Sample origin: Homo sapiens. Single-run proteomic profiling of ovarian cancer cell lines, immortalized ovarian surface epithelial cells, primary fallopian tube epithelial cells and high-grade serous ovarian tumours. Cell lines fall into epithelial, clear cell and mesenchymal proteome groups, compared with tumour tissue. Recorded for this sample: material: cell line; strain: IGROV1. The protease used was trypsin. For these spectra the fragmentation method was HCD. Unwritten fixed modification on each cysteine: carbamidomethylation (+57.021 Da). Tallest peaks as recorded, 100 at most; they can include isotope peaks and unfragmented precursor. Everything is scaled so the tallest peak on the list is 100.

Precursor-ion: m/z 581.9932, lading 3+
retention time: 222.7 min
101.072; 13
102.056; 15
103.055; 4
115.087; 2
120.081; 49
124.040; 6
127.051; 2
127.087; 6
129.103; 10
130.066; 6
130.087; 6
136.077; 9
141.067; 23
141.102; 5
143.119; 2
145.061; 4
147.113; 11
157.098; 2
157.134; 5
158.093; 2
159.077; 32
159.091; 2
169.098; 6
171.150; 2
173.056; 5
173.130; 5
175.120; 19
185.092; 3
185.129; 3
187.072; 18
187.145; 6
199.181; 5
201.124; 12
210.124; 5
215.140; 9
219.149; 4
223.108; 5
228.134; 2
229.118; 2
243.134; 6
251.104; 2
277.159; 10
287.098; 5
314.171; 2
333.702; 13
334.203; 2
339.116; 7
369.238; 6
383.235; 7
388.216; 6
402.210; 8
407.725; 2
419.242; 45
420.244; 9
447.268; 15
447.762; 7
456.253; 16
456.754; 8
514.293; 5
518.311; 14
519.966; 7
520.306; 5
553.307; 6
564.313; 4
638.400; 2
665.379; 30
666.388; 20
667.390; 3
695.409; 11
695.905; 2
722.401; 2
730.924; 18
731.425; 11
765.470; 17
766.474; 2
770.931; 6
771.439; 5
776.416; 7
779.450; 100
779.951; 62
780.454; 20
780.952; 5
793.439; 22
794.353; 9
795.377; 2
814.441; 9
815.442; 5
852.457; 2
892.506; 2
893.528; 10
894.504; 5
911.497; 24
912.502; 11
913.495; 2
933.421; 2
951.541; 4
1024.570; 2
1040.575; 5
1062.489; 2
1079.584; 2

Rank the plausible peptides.
GEPALRDIVQFVPFR
Certainty: very high, 99%

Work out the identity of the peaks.
| m/z | ion |
|---|---|
| 175.120 | y1 |
| 419.242 | y3 |
| 210.124 | y3^2 |
| 518.311 | y4 |
| 665.379 | y5 |
| 793.439 | y6 |
| 892.506 | y7 |
| 695.409 | y11^2 |
| 730.924 | y12^2 |
| 779.450 | y13^2 |
| 519.966 | y13^3 |
| 187.072 | b2 |
| 852.457 | b8 |
| 1079.584 | b10 |
| 158.093 | y1-NH3 |
| 402.210 | y3-NH3 |
| 776.416 | y6-NH3 |
| 770.931 | y13-NH3^2 |
| 159.077 | a2 |
| 141.102 | int PA-CO |
| 157.134 | int AL-CO |
| 169.098 | int PA |
| 185.129 | int AL |
| 201.124 | int DI-CO |
| 228.134 | int VQ |
| 229.118 | int DI |
| 101.072 | imm(Q) |
| 102.056 | imm(E) |
| 120.081 | imm(F) |
| 420.244 | y3 iso1 |
| 666.388 | y5 iso1 |
| 667.390 | y5 iso2 |
| 695.905 | y11^2 iso1 |
| 731.425 | y12^2 iso1 |
| 771.439 | y13-NH3^2 iso1 |
| 779.951 | y13^2 iso1 |
| 780.454 | y13^2 iso2 |
| 780.952 | y13^2 iso3 |